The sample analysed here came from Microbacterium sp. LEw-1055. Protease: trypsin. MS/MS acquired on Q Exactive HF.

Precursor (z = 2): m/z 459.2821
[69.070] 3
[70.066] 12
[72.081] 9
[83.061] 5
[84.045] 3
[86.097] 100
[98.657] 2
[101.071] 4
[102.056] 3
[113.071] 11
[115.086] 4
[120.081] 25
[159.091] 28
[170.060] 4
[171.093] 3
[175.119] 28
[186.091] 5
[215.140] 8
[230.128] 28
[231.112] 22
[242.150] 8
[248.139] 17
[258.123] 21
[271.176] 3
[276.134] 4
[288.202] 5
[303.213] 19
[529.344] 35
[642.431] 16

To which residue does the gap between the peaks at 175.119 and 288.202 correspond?
It works out to 113.083, which fits leucine or isoleucine (L/I) (residue mass 113.084).

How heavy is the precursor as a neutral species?
916.550 Da, where the mass equals 2 times (m/z − 1.00728).

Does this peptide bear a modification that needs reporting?
No modifications to list.

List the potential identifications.
1. QFIAGLLR - 99%

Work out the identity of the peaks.
immonium Q-17 (84.05), immonium L/I (86.10), a1 (101.07), immonium F (120.08), y1 (175.12), int(IAG) (242.15), a2 (248.14), b2-18 (258.12), y2-17 (271.18), b2 (276.13), y2 (288.20), y5 (529.34), y6 (642.43)